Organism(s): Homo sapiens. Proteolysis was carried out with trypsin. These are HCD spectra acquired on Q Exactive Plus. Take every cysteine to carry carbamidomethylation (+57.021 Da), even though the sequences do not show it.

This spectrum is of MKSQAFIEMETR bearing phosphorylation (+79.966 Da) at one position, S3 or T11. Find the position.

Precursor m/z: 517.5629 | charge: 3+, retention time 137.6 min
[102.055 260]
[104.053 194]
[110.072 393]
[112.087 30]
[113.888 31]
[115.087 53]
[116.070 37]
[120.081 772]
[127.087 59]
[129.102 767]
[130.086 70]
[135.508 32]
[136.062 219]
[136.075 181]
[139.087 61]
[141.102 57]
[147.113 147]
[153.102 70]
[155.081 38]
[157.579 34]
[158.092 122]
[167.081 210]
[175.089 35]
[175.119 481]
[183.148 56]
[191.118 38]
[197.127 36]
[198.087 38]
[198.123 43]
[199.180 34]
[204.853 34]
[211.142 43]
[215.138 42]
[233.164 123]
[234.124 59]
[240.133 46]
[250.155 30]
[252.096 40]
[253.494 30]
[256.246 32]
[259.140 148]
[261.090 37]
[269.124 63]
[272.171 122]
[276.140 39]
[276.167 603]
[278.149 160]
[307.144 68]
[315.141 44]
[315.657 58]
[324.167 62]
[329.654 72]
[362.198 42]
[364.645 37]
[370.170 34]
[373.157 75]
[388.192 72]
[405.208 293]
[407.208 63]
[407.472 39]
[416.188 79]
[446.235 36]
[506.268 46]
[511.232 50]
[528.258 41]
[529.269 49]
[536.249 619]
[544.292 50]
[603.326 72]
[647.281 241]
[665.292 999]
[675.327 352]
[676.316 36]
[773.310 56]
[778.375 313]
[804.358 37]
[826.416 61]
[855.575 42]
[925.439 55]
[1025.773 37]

Modified at S3: MKS(+79.97)QAFIEMETR. y2 at 276.167, y4 at 536.249 and y5 at 665.292 can be explained by S3 but not by T11.

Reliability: secure, 99%
Ions assigned:
mz,ion
665.292,y5
120.081,Imm-F
536.249,y4
276.167,y2
175.119,y1
675.327,b6-98
778.375,y6
405.208,y3
102.055,Imm-E
647.281,y5-18
104.053,Imm-M
259.140,y2-17
158.092,y1-17
773.310,b6
925.439,y7
528.258,b5-98
261.090,internal EM
112.087,Imm-R-17